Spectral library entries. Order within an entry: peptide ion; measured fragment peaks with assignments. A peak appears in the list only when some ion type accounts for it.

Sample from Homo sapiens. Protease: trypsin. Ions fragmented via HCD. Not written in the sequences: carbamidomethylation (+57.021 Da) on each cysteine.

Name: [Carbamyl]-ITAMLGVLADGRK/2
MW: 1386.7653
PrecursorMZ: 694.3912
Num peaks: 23
104.053 4 M immonium
129.102 40 a1
147.113 5 y1
157.098 18 b1
240.134 26 b2-H2O
258.145 18 b2
311.171 57 b3-H2O
329.181 100 b3
360.234 31 y3
460.221 48 b4
546.297 25 y5
565.821 6 y11^2
573.306 15 b5
616.345 5 y12^2
630.327 22 b6
659.384 29 y6
758.452 15 y7
798.450 5 y8-NH3
815.474 98 y8
928.562 58 y9
1059.598 37 y10
1130.625 18 y11
1231.679 8 y12
Conf.: firm, 99%

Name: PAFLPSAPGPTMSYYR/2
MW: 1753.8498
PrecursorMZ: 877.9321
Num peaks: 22
120.081 10 F immonium
136.076 7 Y immonium
141.102 10 a2
169.097 54 b2
175.119 11 y1
238.119 5 int(PSA-H2O)
256.129 4 int(PSA)
316.166 81 b3
401.255 15 a4
429.249 7 b4
536.250 5 y9^2
588.277 3 y4
974.440 3 y8
1054.472 4 y9-NH3
1071.495 45 y9
1142.526 5 y10
1229.561 11 y11
1308.603 5 y12-H2O
1326.616 100 y12
1439.694 4 y13
1440.701 4 y13 isotope
1586.768 3 y14
Conf.: firm, 99%